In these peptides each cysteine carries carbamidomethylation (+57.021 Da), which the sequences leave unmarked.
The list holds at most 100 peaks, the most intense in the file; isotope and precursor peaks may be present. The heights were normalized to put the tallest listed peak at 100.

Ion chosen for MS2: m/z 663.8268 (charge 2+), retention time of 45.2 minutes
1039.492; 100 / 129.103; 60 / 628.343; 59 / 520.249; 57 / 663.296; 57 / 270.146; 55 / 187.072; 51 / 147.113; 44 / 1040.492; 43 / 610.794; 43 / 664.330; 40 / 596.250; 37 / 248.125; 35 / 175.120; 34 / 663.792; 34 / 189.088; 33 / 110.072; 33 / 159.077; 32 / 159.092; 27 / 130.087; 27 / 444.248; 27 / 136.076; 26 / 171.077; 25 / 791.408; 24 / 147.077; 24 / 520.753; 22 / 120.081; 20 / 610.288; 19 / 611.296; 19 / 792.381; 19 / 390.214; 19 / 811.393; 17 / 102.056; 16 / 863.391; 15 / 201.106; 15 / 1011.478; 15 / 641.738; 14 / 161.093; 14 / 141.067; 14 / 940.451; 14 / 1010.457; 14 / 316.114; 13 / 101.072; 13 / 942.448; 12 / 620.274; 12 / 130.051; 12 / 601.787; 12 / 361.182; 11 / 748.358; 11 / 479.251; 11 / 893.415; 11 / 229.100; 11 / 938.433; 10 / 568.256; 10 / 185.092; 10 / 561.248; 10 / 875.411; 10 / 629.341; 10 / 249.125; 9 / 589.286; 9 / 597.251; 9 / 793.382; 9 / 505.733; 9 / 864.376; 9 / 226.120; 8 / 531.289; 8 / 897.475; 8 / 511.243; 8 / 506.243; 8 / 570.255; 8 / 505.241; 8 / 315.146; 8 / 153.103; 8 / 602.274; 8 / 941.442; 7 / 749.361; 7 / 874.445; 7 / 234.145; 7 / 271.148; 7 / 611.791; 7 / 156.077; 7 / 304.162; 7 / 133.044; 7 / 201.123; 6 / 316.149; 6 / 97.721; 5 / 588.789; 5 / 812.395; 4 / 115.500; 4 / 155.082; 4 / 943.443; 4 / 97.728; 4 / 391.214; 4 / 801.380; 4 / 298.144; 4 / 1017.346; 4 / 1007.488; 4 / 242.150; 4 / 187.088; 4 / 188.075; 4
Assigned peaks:
1039.492 → y9
520.249 → y9++
270.146 → b3-H2O
1040.492 → y9 13C
596.250 → internal-PMTEH
248.125 → y2
189.088 → b2
110.072 → imm(H)
444.248 → y4
171.077 → b2-H2O
147.077 → y1
520.753 → y9++ 13C
811.393 → y7
102.056 → imm(E)
161.093 → a2
101.072 → imm(Q)
942.448 → y8
130.051 → y1-NH3
597.251 → internal-PMTEH 13C
511.243 → y9-H2O++
271.148 → b3-H2O 13C
812.395 → y7 13C
Proposed peptides:
  TSVPMTEHPVTQ [0.99]
PTMs: none | Elemental formula: C56H91N15O20S | Mass error: +7.9 ppm | Backbone bonds with an ion: 7 of 11 | Protein: cAMP-regulated phosphoprotein 19 (NEMVEDRAFT_v1g247595, A7SV53) | Protein's organism: Nematostella vectensis | Termini: one end was not made by the enzyme

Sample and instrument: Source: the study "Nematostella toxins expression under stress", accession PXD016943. Sample: Nematostella vectensis. The study asks how abiotic stress affects venom (toxin) production in the sea anemone Nematostella vectensis from populations along a latitudinal cline. For proteomics, female polyps from a Massachusetts and a North Carolina population were exposed to a combined stress (heat, salinity, UV) or kept at control conditions, and their proteomes were compared by label-free quantification, with control and stress samples run in pairs and technical triplicates. The digest was prepared with trypsin. The measurements used Q Exactive as the mass spectrometer and HCD for fragmentation.